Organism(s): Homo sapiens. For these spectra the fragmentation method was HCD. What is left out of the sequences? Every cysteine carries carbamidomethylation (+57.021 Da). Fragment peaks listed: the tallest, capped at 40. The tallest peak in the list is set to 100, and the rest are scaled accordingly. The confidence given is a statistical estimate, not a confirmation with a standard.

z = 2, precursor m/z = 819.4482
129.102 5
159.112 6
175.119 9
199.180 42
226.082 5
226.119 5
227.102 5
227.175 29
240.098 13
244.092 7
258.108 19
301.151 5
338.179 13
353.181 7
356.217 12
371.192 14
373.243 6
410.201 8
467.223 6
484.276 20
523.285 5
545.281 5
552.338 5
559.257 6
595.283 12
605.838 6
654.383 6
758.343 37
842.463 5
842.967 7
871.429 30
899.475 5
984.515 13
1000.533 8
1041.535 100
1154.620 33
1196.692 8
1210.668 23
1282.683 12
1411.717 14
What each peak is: 175.119 = y1, 338.179 = y2, 467.223 = y3, 595.283 = y4, 758.343 = y5, 871.429 = y6, 984.515 = y7, 1041.535 = y8, 1154.620 = y9, 1282.683 = y10, 1411.717 = y11, 227.175 = b2, 356.217 = b3, 484.276 = b4, 654.383 = b6, 199.180 = a2, 240.098 = internal-EQ-18, 258.108 = internal-EQ, 353.181 = internal-IEQ-18, 371.192 = internal-IEQ
Match: LIEQIGLLYQEYR [high]
Monoisotopic mass: 1636.8825 Da | Precursor error: -0.4 ppm | Species: Homo sapiens | Observed mass: 1636.882 Da